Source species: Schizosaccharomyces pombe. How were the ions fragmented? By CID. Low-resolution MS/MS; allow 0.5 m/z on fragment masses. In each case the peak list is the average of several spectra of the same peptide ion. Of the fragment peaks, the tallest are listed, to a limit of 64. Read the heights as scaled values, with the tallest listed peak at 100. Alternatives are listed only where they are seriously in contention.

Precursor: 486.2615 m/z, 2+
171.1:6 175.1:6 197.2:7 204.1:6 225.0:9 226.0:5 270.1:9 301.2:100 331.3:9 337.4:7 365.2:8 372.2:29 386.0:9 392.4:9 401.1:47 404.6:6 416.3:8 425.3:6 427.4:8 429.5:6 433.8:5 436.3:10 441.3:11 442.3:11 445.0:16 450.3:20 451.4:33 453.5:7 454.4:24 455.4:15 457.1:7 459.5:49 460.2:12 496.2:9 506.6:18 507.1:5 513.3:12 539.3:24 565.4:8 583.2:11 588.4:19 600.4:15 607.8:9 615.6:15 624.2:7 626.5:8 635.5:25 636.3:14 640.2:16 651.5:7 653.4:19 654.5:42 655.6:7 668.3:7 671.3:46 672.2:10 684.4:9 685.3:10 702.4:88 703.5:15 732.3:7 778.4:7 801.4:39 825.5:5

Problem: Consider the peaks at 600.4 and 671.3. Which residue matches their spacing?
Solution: Measured gap 70.9 versus residue mass 71.0: a match to alanine (A).

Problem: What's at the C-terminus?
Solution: K, lysine.

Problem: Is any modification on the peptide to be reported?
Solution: No, there is none to report.

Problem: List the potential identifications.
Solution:
1. GLVNESAPGK, probability 99%

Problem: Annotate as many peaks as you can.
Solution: y2 = 204.1 | y3 = 301.2 | y4 = 372.2 | y5 = 459.5 | y6 = 588.4 | y7 = 702.4 | y8 = 801.4 | y8(2+) = 401.1 | b2 = 171.1 | b3 = 270.1 | b5 = 513.3 | b6 = 600.4 | b7 = 671.3 | b9 = 825.5 | y5-H2O = 441.3 | y7-H2O = 684.4 | y7-NH3 = 685.3 | b5-NH3 = 496.2 | b7-H2O = 653.4 | b7 13C = 672.2 | y7 13C = 703.5

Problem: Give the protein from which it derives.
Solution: Uncharacterized NOC2 family protein C1B3.09c (SPAC1B3.09c, O13874), residues 464 to 473.

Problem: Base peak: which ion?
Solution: Identity of m/z 301.2: y3 - the last 3 residues (PGK), charge 1+.